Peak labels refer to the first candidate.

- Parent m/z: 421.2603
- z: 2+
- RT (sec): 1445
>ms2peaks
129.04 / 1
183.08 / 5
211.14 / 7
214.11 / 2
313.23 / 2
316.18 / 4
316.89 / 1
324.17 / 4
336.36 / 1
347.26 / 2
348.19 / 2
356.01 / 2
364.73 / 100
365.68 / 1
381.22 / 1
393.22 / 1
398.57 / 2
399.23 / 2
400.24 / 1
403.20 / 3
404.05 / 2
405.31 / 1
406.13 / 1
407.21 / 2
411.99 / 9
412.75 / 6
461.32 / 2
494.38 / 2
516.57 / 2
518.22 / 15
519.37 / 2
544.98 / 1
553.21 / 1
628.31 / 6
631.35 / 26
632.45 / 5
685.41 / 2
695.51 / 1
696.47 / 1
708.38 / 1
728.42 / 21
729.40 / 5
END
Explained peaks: 183.08 (a2), 211.14 (b2), 316.18 (y6(2+)), 324.17 (b3), 348.19 (y3), 364.73 (y7(2+)), 411.99 (precursor-H2O(2+)), 461.32 (y4), 494.38 (b5), 518.22 (y5), 519.37 (y5 isotope), 631.35 (y6), 632.45 (y6 isotope), 728.42 (y7), 729.40 (y7 isotope)
Candidate: IPLGLSNK (confidence 99%)
Elemental formula: C38H68N10O11
Calculated monoisotopic mass: 840.5069 Da
Mass error: -1.0 ppm
Share of listed intensity explained: 80%
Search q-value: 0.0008
Protein match: DEAD-box ATP-dependent RNA helicase CshA (cshA, P96614)
Peptide ends: one end was not made by the enzyme

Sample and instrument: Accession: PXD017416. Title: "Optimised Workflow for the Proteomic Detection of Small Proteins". Organism of origin: Bacillus subtilis subsp. subtilis str. 168. The sample: strain: 168 trp+; material: cells (intracellular proteins); extract: Lys-C digest; method: LTQ Orbitrap Elite, CID. Fragmentation method: CID. The fragment scans are low resolution (about ±0.5 m/z).